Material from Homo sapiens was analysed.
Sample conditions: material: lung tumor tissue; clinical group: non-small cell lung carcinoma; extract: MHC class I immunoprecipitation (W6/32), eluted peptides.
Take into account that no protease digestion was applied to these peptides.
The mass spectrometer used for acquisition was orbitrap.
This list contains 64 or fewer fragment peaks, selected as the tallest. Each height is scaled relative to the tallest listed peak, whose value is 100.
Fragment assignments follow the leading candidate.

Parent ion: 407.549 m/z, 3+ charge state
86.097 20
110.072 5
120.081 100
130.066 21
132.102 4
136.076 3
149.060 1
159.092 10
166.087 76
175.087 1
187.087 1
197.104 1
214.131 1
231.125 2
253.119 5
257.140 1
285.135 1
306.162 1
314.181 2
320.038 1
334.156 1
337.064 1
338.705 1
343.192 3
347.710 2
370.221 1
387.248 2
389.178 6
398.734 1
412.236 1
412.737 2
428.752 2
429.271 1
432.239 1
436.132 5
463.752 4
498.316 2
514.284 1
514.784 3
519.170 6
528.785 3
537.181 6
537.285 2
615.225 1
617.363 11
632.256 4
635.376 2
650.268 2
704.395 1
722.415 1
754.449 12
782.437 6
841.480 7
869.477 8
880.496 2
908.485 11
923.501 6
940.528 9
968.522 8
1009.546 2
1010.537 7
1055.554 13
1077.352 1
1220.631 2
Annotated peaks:
y1	166.087
y2	253.119
b2	214.131
b4	370.221
b5	498.316
b6	635.376
b7	782.437
b8	968.522
b9	1055.554
b2-NH3	197.104
b6-H2O	617.363
a7	754.449
a8	940.528
precursor	1220.631
int. HF-CO	257.140
int. HF	285.135
int. FW-CO	306.162
int. FW	334.156
immonium H	110.072
immonium F	120.081
immonium W	159.092
Putative peptide: GRVGKHFWSF (99%)
Modified residues: none | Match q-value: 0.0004 | Source protein: Ethanolamine-phosphate phospho-lyase (ETNPPL, Q8TBG4) | Species: Homo sapiens | Residues whose order the peaks leave open: G1-R2, V3-G4